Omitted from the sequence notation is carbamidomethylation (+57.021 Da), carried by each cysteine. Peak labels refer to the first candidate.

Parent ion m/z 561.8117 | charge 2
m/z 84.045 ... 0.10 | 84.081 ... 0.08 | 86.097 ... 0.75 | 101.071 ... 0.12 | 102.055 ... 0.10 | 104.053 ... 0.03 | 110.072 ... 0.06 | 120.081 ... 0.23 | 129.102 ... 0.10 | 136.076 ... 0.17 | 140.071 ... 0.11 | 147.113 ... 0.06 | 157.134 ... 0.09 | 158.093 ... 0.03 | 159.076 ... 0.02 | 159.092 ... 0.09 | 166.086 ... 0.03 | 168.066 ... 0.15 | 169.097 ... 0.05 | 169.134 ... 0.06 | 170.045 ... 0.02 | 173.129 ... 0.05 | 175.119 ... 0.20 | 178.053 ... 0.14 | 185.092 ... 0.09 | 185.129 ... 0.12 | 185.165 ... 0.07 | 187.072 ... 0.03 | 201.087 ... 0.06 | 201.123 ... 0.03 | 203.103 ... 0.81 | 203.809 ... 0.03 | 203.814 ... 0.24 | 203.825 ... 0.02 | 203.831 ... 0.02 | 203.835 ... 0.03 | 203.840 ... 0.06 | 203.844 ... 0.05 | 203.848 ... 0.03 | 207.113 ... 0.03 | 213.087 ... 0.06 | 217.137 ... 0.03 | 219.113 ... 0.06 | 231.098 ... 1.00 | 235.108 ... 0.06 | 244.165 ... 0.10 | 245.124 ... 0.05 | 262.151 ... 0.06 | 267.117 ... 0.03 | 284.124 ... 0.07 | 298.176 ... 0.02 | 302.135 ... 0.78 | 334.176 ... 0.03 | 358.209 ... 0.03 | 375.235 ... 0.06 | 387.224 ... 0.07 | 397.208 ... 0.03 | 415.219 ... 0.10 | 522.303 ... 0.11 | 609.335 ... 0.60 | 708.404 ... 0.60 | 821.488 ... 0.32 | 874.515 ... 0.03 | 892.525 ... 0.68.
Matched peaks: 175.119 (y1) | 262.151 (y2) | 375.235 (y3) | 522.303 (y4) | 609.335 (y5) | 708.404 (y6) | 821.488 (y7) | 892.525 (y8) | 231.098 (b2) | 302.135 (b3) | 415.219 (b4) | 158.093 (y1-NH3) | 245.124 (y2-NH3) | 358.209 (y3-NH3) | 874.515 (y8-H2O) | 213.087 (b2-H2O) | 284.124 (b3-H2O) | 397.208 (b4-H2O) | 203.103 (a2) | 387.224 (a4) | 157.134 (int AL-CO) | 173.129 (int IS-CO) | 185.129 (int AL) | 201.087 (int EA) | 201.123 (int IS) | 207.113 (int SF-CO) | 235.108 (int SF) | 334.176 (int VSF) | 84.045 (immonium E-H2O) | 86.097 (immonium L/I) | 102.055 (immonium E) | 120.081 (immonium F)
Proposed sequence: TEALVSFISR (very high, 99%)
Chemical formula: C50H83N13O16
Error: +0.7 ppm
Matched intensity: 77%
Bonds covered: 8 of 9
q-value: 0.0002
Observed mass: 1121.609 Da
Order taken from the database: T1-E2

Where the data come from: Peptides were produced with trypsin as the protease. Instrument of acquisition: Q Exactive.